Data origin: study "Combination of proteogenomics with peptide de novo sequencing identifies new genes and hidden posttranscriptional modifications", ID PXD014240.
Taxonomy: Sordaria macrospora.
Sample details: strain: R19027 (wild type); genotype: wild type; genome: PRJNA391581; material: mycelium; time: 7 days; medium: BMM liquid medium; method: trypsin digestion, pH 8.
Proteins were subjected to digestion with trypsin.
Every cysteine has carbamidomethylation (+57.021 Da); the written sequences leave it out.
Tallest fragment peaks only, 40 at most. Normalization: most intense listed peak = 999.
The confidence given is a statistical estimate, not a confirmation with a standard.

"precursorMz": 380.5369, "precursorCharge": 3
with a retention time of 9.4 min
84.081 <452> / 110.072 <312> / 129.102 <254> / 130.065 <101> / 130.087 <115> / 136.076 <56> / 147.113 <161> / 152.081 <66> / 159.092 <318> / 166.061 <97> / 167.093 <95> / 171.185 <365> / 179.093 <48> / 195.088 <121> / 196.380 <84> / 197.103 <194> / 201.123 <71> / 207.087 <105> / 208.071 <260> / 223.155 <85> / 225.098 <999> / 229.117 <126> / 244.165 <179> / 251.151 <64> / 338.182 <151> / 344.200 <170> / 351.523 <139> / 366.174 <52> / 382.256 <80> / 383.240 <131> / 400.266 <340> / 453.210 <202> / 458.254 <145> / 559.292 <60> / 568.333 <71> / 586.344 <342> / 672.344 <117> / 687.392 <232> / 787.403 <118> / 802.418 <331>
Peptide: SHLDTWRPK [very strong, 99%]
Mods: none
Chemical formula: C51H78N16O14
Calculated mass: 1138.5883 Da
Protein match: agmatinase (SMACR_04037, A0A8S8ZX87)
Taxon: Sordaria macrospora
Specificity: one end was not made by the enzyme
Identified fragments:
147.11  y1
244.17  y2
400.27  y3
586.34  y4
687.39  y5
344.20  y5++
802.42  y6
458.25  y7++
351.52  y8+++
225.10  b2
338.18  b3
453.21  b4
129.10  y1-H2O
130.09  y1-NH3
382.26  y3-H2O
383.24  y3-NH3
568.33  y4-H2O
207.09  b2-H2O
197.10  a2
201.12  LD-CO internal
223.16  HL-CO internal
229.12  LD internal
251.15  HL internal
366.17  HLD internal
84.08  imm K-NH3
110.07  imm H
159.09  imm W